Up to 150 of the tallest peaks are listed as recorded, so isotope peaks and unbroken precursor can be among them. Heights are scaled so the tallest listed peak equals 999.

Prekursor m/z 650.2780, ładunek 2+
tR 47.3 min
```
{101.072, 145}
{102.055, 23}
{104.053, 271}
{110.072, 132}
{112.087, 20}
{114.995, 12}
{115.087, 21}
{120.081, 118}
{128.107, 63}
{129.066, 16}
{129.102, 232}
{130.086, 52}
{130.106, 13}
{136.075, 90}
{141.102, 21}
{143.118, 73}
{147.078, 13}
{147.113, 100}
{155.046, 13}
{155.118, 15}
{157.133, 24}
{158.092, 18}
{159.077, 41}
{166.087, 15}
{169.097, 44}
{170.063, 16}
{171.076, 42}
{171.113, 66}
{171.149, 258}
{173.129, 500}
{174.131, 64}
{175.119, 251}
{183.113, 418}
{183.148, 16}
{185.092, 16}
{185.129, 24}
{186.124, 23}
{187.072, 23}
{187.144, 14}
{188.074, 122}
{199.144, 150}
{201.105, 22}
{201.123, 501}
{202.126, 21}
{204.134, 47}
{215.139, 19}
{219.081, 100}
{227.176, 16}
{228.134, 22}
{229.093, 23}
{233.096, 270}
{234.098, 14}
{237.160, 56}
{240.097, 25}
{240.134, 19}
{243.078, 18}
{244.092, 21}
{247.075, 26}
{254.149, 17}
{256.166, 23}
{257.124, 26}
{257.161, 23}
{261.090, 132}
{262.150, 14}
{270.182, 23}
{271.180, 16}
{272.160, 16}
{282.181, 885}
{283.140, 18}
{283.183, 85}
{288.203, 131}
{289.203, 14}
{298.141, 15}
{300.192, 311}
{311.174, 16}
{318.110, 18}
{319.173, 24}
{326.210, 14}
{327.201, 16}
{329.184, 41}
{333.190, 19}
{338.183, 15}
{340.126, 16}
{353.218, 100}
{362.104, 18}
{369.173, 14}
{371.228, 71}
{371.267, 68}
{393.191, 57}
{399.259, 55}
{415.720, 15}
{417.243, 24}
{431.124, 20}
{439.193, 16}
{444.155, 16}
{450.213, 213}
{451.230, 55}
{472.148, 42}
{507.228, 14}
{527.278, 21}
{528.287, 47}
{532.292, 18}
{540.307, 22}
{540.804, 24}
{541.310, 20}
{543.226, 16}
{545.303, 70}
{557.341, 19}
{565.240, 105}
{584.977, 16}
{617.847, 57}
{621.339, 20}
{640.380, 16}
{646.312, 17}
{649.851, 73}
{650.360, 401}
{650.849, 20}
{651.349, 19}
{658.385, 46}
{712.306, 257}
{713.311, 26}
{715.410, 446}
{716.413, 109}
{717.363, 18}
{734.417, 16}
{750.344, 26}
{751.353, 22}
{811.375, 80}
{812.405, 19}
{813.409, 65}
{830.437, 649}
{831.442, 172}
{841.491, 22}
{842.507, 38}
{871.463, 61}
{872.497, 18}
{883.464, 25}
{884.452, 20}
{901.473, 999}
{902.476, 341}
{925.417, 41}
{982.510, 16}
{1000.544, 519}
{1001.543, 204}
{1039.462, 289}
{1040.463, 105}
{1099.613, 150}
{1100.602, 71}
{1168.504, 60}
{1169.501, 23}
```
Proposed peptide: MEGGNVFDMGSR
Posterior probability: 99%
Also possible: n/a
Molecular formula: C52H82N16O19S2
Theoretical neutral mass: 1298.5384 Da
Error: +2.4 ppm
Explained intensity: 18%
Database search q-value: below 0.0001
Protein match: Restriction/modification enzyme (MXAN_1808, Q1DBB9)
Position in protein: 1139-1150
Species: Myxococcus xanthus
Stretches of unproven order: none
Matched peaks:
175.119: y1
262.150: y2
319.173: y3
450.213: y4
565.240: y5
712.306: y6
811.375: y7
925.417: y8
1039.462: y10
1168.504: y11
261.090: b2
318.110: b3
158.092: y1-NH3
243.078: b2-H2O
472.148: b5-NH3
233.096: a2
102.055: E immonium
104.053: M immonium
112.087: R-NH3 immonium
120.081: F immonium
234.098: a2 M+1
713.311: y6 M+1
1040.463: y10 M+1
1169.501: y11 M+1
Likely also present: VTVEGVNTNIVR (2+), giving b2 201.123, b3 300.192, y8 872.497, y9 1001.543, y10 1100.602

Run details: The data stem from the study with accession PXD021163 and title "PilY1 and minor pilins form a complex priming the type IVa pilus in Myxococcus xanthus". Sample origin: Myxococcus xanthus DK 1622. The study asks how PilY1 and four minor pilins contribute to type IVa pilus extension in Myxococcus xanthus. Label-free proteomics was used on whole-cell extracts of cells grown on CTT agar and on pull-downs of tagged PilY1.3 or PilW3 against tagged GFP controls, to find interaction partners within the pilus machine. Experimental condition: strain: DK1622 derivative. The peptides result from digestion with trypsin. Source instrument: Q Exactive.